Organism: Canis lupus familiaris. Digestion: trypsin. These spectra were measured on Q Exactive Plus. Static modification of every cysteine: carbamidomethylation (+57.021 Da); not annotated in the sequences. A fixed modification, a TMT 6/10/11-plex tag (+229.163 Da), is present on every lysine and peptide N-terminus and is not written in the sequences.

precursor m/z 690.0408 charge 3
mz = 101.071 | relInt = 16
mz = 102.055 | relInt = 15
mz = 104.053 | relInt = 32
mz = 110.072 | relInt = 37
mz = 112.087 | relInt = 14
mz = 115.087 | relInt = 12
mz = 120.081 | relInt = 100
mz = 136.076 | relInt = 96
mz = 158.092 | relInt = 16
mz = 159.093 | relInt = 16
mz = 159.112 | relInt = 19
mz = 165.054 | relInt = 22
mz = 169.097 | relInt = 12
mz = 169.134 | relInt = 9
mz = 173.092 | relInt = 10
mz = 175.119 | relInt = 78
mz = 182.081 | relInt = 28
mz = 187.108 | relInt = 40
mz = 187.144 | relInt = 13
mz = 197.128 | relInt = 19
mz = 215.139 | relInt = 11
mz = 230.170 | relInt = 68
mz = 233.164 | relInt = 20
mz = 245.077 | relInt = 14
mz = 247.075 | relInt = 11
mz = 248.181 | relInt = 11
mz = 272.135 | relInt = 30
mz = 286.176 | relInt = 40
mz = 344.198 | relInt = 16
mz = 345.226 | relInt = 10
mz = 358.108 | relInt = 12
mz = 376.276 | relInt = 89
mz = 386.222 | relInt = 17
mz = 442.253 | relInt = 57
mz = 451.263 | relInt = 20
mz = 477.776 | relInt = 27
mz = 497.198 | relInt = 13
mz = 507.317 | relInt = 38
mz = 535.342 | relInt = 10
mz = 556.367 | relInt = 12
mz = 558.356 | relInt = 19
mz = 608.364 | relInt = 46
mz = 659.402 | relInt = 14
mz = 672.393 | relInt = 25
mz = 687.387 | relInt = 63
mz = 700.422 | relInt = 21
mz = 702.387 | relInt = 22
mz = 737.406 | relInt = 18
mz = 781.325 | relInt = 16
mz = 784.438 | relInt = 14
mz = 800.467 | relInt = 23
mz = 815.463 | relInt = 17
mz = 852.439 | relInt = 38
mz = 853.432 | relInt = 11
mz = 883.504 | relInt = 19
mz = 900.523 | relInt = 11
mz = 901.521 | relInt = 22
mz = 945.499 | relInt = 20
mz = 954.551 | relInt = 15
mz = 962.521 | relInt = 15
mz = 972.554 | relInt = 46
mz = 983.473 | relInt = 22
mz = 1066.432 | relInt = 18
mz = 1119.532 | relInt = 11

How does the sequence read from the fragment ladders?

Taking the precursor at m/z 690.0408 with its charge of 3+, we get a neutral mass of 2067.101 Da.

From a start of water plus a proton (19.018), the y ions read from the C-terminal end:
y1 376.276: +357.258 = K(+229.16)
y2 507.317: +131.041 = M
y3 608.364: +101.047 = T
y4 737.406: +129.042 = E
y5 852.439: +115.033 = D
y6 983.473: +131.034 = M
Subtracting the last y ion from MH+: 1084.63 = an open gap

Stepping through the b ions from the N-terminus, beginning from a proton (1.007):
b? 687.387: +686.380 = an open gap
b? 800.467: +113.080 = L/I
b? 901.521: +101.054 = T
b? 972.554: +71.033 = A

b 972.554 plus y 983.473 differs from the neutral mass plus two protons by 113.09 = L/I

Putting the steps together: [gap 686.380]LTALMDETMK. This is not a full sequence. L = Leu or Ile.

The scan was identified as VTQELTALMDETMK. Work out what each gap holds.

(+229.16)-VTQE accounts for the 686.380 gap (calc. 686.380).
Total: 2067.100 Da calculated, 2067.101 Da from the precursor.

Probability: 99%
What each peak is: {"y1": 376.276, "intact tag": 230.170, "b4": 687.387, "y3": 608.364, "b7": 972.554, "internal LTA": 286.176, "y5": 852.439, "y2": 507.317, "immonium M": 104.053, "b5": 800.467, "b6": 901.521, "y6": 983.473, "b6-H2O": 883.504, "y4": 737.406, "immonium Q": 101.071, "immonium E": 102.055, "b7-H2O": 954.551}